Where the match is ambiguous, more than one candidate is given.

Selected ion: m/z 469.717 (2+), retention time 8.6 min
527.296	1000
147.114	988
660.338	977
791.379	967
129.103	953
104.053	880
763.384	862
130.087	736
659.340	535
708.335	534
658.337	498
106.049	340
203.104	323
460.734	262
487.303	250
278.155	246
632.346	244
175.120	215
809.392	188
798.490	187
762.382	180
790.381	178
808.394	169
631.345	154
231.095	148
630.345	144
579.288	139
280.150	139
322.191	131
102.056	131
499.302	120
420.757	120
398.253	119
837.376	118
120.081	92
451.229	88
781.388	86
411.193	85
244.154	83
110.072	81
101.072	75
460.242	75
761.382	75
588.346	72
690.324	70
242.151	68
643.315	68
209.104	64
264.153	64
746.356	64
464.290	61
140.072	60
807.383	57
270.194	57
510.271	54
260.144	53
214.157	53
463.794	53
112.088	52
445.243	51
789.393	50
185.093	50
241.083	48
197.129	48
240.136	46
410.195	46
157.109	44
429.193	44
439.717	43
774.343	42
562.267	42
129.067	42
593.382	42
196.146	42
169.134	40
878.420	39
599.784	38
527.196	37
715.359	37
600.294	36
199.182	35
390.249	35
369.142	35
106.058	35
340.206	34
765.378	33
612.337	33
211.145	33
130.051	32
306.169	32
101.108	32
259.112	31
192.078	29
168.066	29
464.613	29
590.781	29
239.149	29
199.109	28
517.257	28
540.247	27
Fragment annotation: y1 +R (175.12), y2 +F (322.19), y3 +E (451.23), y4 +Q (579.29), y5 +E (708.34), y6 +E (837.38), b2 +TE (231.10), y1-H2O (157.11), y4-NH3 (562.27), y5-H2O (690.32), a2 (203.10), Imm-Q (101.07), Imm-E (102.06), Imm-R-NH3 (112.09), Imm-F (120.08)
Leading candidate: TEEQEFR
Confidence: strong, 90%
Elemental formula: C39H59N11O16
Calculated mass: 937.4141 Da
Share of listed intensity explained: 13%
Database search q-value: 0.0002
From protein: Phenylalanine--tRNA ligase beta subunit (pheT, A0A8S0WEA0)
Protein positions: 495-501
Measured neutral mass: 937.419 Da
Stretches of unproven order: none
Likely co-fragmented peptide: QILQKPLTPSKR (3+), giving b2 (242.15), y3 (390.25), y4 (487.30), y5 (588.35), y7 (798.49)

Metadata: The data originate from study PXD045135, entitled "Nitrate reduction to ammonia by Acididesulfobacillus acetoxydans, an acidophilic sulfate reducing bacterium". The origin of the sample is Acididesulfobacillus acetoxydans. Sample conditions: strain: DSM 29876; material: cells; medium: anoxic basal medium with glycerol and yeast extract; time: mid-exponential phase; treatment: nitrate as electron acceptor (20 mM nitrate). The enzyme used for digestion was trypsin. The peptide ions were fragmented by HCD; the mass spectrometer was Orbitrap Exploris 480.